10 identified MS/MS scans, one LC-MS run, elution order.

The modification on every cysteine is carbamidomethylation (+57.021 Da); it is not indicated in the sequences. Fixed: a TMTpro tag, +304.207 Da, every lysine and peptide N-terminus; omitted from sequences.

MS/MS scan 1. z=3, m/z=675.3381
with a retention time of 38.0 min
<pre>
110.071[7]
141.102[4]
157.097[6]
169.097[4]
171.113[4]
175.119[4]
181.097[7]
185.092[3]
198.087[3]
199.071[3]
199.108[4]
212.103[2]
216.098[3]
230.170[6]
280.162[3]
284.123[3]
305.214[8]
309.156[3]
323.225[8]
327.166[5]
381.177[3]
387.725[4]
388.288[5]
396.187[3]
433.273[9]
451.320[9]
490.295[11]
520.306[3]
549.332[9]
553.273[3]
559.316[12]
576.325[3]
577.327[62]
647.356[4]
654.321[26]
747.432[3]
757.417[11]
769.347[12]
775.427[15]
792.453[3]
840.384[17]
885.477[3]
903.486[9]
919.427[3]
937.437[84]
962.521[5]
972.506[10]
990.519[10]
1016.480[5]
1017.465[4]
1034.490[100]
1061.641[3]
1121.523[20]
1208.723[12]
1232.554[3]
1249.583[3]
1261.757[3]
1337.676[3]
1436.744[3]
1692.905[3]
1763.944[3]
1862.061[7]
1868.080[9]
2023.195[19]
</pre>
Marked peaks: y1 +R = 175.119; y5 = 553.273; y6 +T = 654.321; y7 +D = 769.347; y8 +A = 840.384; y9 +P = 937.437; y10 +P = 1034.490; y11 +S = 1121.523; y12 +Q = 1249.583; b1 +Q = 433.273; b2 +G = 490.295; b3 +S = 577.327; b5 +PT = 775.427; b6 +Q = 903.486; b7 +S = 990.519; y9-H2O = 919.427; y10-H2O = 1016.480; y10-NH3 = 1017.465; y12-NH3 = 1232.554; b3-H2O = 559.316; b5-H2O = 757.417; b6-H2O = 885.477; b7-H2O = 972.506; a3 = 549.332; a5 = 747.432; a7 = 962.521; int PA-CO = 141.102; int SP-CO = 157.097; int PA = 169.097; int PT-CO = 171.113; int PT-H2O = 181.097; int SP = 185.092; int QS-H2O = 198.087; int PT = 199.108; int QS = 216.098; int PAD = 284.123; int PTQ-H2O = 309.156; int PTQ = 327.166; int PPAD = 381.177; whole tag = 305.214
Leading candidate: QGSPTQSPPADTSFGSR
Assignment confidence: near certain, 99%

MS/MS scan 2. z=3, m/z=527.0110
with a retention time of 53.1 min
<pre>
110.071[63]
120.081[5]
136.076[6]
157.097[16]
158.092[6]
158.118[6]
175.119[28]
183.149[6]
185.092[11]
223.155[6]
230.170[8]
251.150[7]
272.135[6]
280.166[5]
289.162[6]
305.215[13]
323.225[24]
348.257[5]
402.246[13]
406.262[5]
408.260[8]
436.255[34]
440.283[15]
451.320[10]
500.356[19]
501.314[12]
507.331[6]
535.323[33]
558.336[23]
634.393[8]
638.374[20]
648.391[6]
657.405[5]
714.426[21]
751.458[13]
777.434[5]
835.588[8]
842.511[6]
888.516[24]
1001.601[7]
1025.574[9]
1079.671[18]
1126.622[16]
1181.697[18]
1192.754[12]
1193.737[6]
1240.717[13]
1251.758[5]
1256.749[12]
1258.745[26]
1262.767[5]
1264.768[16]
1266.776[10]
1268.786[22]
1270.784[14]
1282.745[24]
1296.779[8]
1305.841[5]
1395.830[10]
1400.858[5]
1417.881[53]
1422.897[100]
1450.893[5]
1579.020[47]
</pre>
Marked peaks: y1 +R = 175.119; y4 +LLV = 500.356; y7 +VQD = 842.511; b4 = 1079.671; b5 +L = 1192.754; b6 +L = 1305.841; y1-NH3 = 158.092; prec = 1579.020; whole tag = 305.215
Leading candidate: KVQDLLVR
Assignment confidence: very likely, 90%
Probable co-eluting peptide: SPLTYGVGVLNR, charge 3, m/z 527.31; its peaks: y2 = 289.162; y3 = 402.246; y4 = 501.314; y5 = 558.336; y6 = 657.405; y7 = 714.426

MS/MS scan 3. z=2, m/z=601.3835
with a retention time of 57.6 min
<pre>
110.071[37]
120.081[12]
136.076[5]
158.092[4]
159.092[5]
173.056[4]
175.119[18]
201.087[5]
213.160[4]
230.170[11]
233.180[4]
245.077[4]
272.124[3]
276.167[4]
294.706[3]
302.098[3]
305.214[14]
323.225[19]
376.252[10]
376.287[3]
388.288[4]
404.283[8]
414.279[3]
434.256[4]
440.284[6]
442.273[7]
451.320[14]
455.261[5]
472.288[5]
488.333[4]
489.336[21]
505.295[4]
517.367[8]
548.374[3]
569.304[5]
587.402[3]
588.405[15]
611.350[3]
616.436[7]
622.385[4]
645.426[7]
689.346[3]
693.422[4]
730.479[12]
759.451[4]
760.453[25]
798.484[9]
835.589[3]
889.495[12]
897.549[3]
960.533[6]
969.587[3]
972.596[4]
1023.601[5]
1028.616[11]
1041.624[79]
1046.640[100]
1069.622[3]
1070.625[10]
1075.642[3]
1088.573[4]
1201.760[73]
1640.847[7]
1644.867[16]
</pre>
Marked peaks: y1 +R = 175.119; y4 +PSL = 472.288; y7 +LVN = 798.484; b1 +V = 404.283; b2 +L = 517.367; b3 +V = 616.436; b4 +N = 730.479; y1-NH3 = 158.092; y4-NH3 = 455.261; y5-NH3 = 569.304; a1 = 376.287; prec = 1201.760; whole tag = 305.214
Leading candidate: VLVNPSLR
Assignment confidence: very likely, 90%

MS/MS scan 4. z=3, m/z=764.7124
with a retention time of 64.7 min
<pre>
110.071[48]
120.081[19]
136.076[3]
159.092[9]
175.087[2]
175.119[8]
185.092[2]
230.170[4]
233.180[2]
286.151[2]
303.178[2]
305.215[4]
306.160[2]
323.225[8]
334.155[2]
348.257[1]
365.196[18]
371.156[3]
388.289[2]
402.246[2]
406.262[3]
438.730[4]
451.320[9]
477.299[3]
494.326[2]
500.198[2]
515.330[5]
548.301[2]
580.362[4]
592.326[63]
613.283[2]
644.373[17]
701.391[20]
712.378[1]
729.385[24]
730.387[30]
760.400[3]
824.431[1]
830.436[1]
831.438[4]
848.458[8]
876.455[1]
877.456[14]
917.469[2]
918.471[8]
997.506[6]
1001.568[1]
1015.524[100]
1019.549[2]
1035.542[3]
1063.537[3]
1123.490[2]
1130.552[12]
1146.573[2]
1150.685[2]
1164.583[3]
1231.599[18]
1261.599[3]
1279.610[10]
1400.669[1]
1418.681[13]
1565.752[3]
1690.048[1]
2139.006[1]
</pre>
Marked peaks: y1 +R = 175.119; y2 +Q = 303.178; y3 +V = 402.246; y4 +L = 515.330; y5 +E = 644.373; y7 +AD = 830.436; y8 +S = 917.469; b1 +T = 406.262; b2 +A = 477.299; b3 +D = 592.326; b4 +H = 729.385; b4^2 = 365.196; b5 +F = 876.455; b5^2 = 438.730; y2-NH3 = 286.151; a4 = 701.391; a5 = 848.458; int PS = 185.092; int FW-CO = 306.160; int FW = 334.155; int DPSA = 371.156; int PSADE = 500.198; int PSADEL = 613.283; imm(H) = 110.071; imm(F) = 120.081; imm(W) = 159.092; whole tag = 305.215
Leading candidate: TADHFWTDPSADELVQR
Assignment confidence: near certain, 99%

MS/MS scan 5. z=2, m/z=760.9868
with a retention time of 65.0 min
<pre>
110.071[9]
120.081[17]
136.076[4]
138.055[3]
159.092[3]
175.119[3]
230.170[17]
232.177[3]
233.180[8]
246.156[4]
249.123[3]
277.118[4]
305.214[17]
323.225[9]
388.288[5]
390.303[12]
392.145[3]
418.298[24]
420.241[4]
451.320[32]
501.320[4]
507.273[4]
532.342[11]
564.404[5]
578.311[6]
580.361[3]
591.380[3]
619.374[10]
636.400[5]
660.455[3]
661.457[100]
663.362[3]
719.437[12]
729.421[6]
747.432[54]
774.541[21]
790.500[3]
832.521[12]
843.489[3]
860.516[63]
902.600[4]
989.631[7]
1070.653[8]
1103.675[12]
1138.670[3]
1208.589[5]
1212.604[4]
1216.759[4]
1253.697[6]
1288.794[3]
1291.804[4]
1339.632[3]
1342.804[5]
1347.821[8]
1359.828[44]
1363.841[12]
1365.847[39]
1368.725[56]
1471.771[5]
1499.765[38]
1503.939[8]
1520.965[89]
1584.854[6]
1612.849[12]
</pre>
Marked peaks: y1 +K = 451.320; y2 +L = 564.404; y3 +P = 661.457; y4 +L = 774.541; y5 +Q = 902.600; y6 +S = 989.631; y7 +N = 1103.675; b1 +I = 418.298; b2 +N = 532.342; b3 +S = 619.374; b4 +Q = 747.432; b5 +L = 860.516; b7 +PL = 1070.653; b4-H2O = 729.421; b5-NH3 = 843.489; a1 = 390.303; a3 = 591.380; a4 = 719.437; a5 = 832.521; prec = 1520.965; whole tag = 305.214
Leading candidate: INSQLPLK
Assignment confidence: near certain, 99%

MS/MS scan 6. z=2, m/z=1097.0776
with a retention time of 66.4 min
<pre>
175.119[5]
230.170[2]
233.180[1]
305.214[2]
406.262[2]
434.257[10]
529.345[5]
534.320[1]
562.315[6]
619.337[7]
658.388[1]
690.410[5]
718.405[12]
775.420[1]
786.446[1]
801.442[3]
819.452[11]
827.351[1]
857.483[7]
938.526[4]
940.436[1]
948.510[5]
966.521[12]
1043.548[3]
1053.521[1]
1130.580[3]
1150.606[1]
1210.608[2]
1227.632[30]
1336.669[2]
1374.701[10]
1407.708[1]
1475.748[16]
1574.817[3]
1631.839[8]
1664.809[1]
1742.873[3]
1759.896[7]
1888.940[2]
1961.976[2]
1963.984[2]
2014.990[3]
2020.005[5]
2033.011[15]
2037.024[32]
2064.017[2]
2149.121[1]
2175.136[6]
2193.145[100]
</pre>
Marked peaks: y1 +R = 175.119; y4 +QLI = 529.345; y5 +E = 658.388; y6 +Q = 786.446; y7 +A = 857.483; y9 +GE = 1043.548; y10 +S = 1130.580; y11 +P = 1227.632; y12 +F = 1374.701; y13 +T = 1475.748; y14 +V = 1574.817; y15 +G = 1631.839; y16 +Q = 1759.896; b1 +E = 434.257; b2 +Q = 562.315; b3 +G = 619.337; b4 +V = 718.405; b5 +T = 819.452; b6 +F = 966.521; b8 +PS = 1150.606; b10 +GE = 1336.669; b11 +A = 1407.708; b13 +QE = 1664.809; y11-NH3 = 1210.608; y16-NH3 = 1742.873; b5-H2O = 801.442; b6-H2O = 948.510; b15-NH3 = 1888.940; a1 = 406.262; a2 = 534.320; a4 = 690.410; a6 = 938.526; prec = 2193.145; whole tag = 305.214
Leading candidate: EQGVTFPSGEAQEQLIR
Assignment confidence: near certain, 99%

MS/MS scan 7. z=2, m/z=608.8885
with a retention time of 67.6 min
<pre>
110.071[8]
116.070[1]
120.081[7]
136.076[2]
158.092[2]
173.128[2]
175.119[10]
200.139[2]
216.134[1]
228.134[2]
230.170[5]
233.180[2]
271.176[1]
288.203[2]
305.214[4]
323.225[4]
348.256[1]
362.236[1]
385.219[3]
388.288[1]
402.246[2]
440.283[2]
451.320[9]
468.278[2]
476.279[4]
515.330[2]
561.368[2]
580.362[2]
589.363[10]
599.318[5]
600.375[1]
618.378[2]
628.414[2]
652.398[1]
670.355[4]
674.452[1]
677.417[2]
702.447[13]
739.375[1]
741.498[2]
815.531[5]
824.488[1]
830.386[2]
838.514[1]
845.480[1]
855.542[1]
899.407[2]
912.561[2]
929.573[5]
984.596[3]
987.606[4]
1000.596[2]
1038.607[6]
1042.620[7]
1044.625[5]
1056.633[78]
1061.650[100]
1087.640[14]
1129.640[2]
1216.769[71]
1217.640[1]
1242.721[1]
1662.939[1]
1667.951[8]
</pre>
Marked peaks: y1 +R = 175.119; y2 +I = 288.203; y3 +N = 402.246; y4 +I = 515.330; y5 +L = 628.414; y6 +L = 741.498; y7 +N = 855.542; b1 +G = 362.236; b2 +N = 476.279; b3 +L = 589.363; b4 +L = 702.447; b5 +I = 815.531; b6 +N = 929.573; y1-NH3 = 158.092; y2-NH3 = 271.176; y3-NH3 = 385.219; y7-NH3 = 838.514; a3 = 561.368; a4 = 674.452; prec-NH3^2 = 600.375; prec = 1216.769; whole tag = 305.214
Leading candidate: GNLLINIR
Assignment confidence: near certain, 99%

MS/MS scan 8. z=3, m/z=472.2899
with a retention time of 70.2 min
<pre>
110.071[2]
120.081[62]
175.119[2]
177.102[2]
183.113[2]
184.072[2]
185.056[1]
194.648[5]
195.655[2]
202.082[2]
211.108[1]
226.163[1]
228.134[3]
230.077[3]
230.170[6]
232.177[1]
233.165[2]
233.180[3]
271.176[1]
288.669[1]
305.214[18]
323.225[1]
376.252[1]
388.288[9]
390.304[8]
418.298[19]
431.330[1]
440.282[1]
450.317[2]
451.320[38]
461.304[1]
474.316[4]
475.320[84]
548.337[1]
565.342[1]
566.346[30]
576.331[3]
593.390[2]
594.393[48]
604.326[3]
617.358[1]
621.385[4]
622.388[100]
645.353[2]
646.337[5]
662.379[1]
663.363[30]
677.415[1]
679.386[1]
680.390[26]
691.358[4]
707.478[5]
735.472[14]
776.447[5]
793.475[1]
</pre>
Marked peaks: y1 +K = 451.320; y1^2 = 226.163; y2 +D = 566.346; y3 +N = 680.390; y4 +L = 793.475; b1 +I = 418.298; b2 +G = 475.320; b3 +F = 622.388; b4 +L = 735.472; y2-H2O = 548.337; y3-H2O = 662.379; y3-NH3 = 663.363; y4-NH3 = 776.447; a1 = 390.304; a3 = 594.393; a4 = 707.478; int ND-CO = 202.082; int LN = 228.134; int ND = 230.077; imm(F) = 120.081; whole tag = 305.214
Leading candidate: IGFLNDK
Assignment confidence: near certain, 99%

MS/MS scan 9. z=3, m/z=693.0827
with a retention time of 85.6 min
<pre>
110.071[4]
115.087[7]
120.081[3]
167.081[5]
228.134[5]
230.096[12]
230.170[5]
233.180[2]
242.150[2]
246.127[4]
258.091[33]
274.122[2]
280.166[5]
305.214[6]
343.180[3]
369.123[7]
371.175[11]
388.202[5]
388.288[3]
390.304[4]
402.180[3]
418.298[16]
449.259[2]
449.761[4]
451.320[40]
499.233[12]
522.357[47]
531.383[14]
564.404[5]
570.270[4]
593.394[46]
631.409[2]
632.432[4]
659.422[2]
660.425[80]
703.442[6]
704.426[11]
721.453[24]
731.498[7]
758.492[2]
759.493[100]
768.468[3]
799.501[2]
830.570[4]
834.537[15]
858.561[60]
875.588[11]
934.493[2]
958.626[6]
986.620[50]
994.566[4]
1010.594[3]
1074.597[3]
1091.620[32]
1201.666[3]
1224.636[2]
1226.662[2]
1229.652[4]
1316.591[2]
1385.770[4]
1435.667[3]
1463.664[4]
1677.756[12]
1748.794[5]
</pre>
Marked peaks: y1 +K = 451.320; y2 +A = 522.357; y3 +A = 593.394; y4 +Q = 721.453; y5 +L = 834.537; y6 +C = 994.566; y7 +P = 1091.620; b1 +L = 418.298; b2 +L = 531.383; b3 +E = 660.425; b4 +V = 759.493; b5 +V = 858.561; b6 +Q = 986.620; y4-H2O = 703.442; y4-NH3 = 704.426; y7-NH3 = 1074.597; a1 = 390.304; a3 = 632.432; a4 = 731.498; a5 = 830.570; a6 = 958.626; int VQ = 228.134; int PC-CO = 230.096; int LQ = 242.150; int CL-CO = 246.127; int PC = 258.091; int CL = 274.122; int PCL = 371.175; int CLQ = 402.180; int QPCL = 499.233; int PCLQA = 570.270; whole tag = 305.214
Leading candidate: LLEVVQPCLQAAK
Assignment confidence: near certain, 99%

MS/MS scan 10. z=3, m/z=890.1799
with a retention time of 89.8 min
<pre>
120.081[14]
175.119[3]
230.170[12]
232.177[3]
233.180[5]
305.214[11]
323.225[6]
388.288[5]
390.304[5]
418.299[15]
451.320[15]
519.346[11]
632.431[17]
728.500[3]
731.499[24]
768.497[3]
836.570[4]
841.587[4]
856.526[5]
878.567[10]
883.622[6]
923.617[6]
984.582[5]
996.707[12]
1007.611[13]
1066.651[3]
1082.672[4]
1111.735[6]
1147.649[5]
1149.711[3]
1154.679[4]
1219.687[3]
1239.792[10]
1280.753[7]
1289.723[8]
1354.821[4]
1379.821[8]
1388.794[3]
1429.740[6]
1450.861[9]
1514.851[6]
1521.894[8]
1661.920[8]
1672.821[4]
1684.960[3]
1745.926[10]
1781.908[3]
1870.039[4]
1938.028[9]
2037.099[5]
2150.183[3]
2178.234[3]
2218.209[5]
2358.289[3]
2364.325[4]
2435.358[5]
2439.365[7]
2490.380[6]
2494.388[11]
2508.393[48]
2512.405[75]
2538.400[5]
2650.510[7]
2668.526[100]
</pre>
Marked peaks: y1 +K = 451.320; y2 +K = 883.622; y3 +L = 996.707; y4 +D = 1111.735; y5 +Q = 1239.792; y6 +D = 1354.821; y7 +C = 1514.851; y8 +F = 1661.920; y10 +FE = 1938.028; y11 +V = 2037.099; y12 +L = 2150.183; b1 +L = 418.299; b2 +T = 519.346; b3 +L = 632.431; b4 +V = 731.499; b5 +F = 878.567; b6 +E = 1007.611; b7 +F = 1154.679; b9 +CD = 1429.740; b11 +QD = 1672.821; b13 +LK = 2218.209; a1 = 390.304; prec = 2668.526; imm(F) = 120.081; whole tag = 305.214
Leading candidate: LTLVFEFCDQDLKK
Assignment confidence: near certain, 99%

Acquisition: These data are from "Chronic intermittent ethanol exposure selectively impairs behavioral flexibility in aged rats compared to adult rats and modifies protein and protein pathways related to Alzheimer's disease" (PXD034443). Source species: Rattus norvegicus. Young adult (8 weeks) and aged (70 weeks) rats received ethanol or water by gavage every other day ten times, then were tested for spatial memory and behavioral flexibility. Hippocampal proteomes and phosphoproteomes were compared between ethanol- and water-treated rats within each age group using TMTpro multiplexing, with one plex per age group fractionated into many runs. Sample details: material: hippocampus; time: young adult (8 weeks old at start); tmt mix: ethanol gavage and water gavage rats; fraction: 15. The peptides result from digestion with trypsin. What were the spectra measured on? Q Exactive HF.